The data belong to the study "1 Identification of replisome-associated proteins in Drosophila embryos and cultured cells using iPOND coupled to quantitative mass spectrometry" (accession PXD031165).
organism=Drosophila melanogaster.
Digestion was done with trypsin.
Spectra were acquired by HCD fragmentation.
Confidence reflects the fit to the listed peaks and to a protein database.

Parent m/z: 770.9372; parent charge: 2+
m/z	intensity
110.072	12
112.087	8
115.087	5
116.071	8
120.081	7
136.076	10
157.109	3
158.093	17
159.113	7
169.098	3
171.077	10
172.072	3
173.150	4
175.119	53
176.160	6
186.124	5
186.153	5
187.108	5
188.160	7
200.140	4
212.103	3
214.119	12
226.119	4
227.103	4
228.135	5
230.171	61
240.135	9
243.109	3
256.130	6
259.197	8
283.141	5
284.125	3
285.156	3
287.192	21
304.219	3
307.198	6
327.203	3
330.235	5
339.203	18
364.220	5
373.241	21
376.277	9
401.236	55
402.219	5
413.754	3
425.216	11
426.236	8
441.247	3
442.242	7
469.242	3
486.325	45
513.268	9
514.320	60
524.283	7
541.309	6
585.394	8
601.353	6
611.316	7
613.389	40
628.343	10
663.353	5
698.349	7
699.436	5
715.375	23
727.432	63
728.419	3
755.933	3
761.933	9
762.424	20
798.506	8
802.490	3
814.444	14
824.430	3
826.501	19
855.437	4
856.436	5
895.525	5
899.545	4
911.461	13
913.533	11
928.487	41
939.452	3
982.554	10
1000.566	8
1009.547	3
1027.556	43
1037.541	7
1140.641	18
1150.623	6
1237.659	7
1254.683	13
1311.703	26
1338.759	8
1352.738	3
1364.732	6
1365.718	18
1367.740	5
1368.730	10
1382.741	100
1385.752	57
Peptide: [TMT6plex]-GNIVNVSSVN[Ammonia-loss]GIR
Certainty: leaning, 70%
Measured neutral mass: 1539.860 Da
Ions assigned:
175.12: y1
442.24: y4
541.31: y5
628.34: y6
715.38: y7
814.44: y8
928.49: y9
1027.56: y10
1140.64: y11
1254.68: y12
287.19: b1
401.24: b2
514.32: b3
613.39: b4
727.43: b5
826.50: b6
913.53: b7
1000.57: b8
157.11: y1-H2O
158.09: y1-NH3
425.22: y4-NH3
524.28: y5-NH3
611.32: y6-NH3
698.35: y7-NH3
911.46: y9-NH3
1009.55: y10-H2O
1237.66: y12-NH3
895.53: b7-H2O
982.55: b8-H2O
259.20: a1
373.24: a2
486.33: a3
585.39: a4
699.44: a5
798.51: a6
761.93: parent-H2O^2
762.42: parent-NH3^2
159.11: VS-CO internal
169.10: VS-H2O internal
186.12: VN-CO internal
187.11: VS internal
200.14: NI-CO internal
214.12: VN internal
228.14: NI internal
284.13: SVN[Ammonia-loss] internal
327.20: NIV internal
441.25: NIVN internal
112.09: imm. R-NH3
230.17: intact tag